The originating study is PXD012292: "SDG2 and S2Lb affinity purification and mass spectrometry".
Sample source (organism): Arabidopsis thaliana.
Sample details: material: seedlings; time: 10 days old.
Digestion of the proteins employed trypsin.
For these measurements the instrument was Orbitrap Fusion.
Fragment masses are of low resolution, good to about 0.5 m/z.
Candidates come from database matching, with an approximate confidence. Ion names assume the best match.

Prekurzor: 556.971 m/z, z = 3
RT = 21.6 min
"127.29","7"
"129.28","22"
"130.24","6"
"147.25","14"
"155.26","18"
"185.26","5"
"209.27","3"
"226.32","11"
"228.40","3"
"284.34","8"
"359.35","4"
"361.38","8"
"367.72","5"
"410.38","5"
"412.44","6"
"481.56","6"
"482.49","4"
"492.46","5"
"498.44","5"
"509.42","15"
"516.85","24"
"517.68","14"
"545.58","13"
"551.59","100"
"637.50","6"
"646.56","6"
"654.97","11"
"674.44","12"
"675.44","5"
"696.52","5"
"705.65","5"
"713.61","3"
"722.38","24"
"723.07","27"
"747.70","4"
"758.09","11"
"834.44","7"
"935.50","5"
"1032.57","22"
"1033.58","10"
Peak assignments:
- 147.25: y1 +K
- 361.38: y3 +TL
- 674.44: y6 +PTD
- 834.44: y7 +C(+57.02)
- 935.50: y8 +T
- 1032.57: y9 +P
- 516.85: y9^2
- 410.38: b4
- 509.42: b5 +V
- 637.50: b6 +K
- 367.72: b7^2 +P
- 498.44: b9^2 +TC(+57.02)
- 654.97: b12^2 +PTD
- 129.28: y1-H2O
- 492.46: b5-NH3
- 696.52: b13-H2O^2
- 675.44: y6 iso1
- 1033.58: y9 iso1
Top hit: (+42.01)-KAPAVKPTC(+57.02)PTDTLK (prob. 0.60); something else (prob. 0.40)
Observed mass: 1667.891 Da